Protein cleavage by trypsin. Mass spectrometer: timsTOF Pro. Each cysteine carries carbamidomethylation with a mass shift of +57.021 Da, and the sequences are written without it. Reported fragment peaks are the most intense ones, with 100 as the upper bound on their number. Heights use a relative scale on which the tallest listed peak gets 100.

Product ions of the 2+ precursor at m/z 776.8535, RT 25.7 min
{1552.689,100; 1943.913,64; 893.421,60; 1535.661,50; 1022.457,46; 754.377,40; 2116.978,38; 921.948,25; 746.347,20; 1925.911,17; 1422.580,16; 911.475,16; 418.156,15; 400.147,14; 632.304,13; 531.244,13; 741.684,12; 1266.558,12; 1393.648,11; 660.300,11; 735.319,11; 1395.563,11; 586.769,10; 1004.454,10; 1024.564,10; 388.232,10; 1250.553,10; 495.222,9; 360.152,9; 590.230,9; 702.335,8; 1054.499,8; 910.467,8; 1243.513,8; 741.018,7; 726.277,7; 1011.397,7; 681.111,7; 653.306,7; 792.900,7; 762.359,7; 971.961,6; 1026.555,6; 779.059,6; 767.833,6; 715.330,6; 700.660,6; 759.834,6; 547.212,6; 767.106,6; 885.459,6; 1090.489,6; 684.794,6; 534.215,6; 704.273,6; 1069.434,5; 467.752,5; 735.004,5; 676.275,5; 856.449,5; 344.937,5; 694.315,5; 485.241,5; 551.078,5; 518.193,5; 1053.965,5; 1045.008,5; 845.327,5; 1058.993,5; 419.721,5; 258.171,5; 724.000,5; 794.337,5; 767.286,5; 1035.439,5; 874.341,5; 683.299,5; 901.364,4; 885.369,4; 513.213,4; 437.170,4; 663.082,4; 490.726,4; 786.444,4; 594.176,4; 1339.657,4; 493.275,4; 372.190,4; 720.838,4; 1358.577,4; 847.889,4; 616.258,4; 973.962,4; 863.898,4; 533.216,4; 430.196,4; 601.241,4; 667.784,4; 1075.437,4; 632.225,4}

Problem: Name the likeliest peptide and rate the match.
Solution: TGSGDIEFNEDVNR
How sure: 99%
Lower-ranked matches: n/a

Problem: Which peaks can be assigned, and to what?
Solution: 388.232 y3, 400.147 b5-H2O, 418.156 b5, 531.244 b6, 632.304 y5, 746.347 y6, 893.421 y7, 1004.454 y8-H2O, 1022.457 y8, 1552.689 prec

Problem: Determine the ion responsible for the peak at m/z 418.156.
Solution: m/z 418.156 is assigned as b5, that is, the first 5 residues (TGSGD), charge 1+.

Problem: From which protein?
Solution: Outer membrane protein beta-barrel domain-containing protein (Fjoh_2314, A5FHH3), residues 137 to 150.

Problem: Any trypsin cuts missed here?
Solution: There are none.